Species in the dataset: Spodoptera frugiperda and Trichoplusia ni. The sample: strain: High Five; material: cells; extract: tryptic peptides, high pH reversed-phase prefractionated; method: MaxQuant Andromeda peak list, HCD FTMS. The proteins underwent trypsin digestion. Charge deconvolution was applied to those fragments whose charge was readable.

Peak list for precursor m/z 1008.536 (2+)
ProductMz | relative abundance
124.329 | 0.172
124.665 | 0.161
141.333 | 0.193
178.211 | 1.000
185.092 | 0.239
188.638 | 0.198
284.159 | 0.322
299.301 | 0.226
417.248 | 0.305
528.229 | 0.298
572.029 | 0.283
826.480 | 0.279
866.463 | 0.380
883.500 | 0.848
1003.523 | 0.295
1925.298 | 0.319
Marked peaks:
417.248  y4
826.480  y8
883.500  y9 +G
866.463  y9-NH3
185.092  b2-H2O
284.159  b3-H2O
528.229  b5-H2O
Possible peptides:
* TTVEDVLDFLGPVNVVNGK - toss-up, 60%
* something unlisted - toss-up, 40%
Neutral mass: 2015.057 Da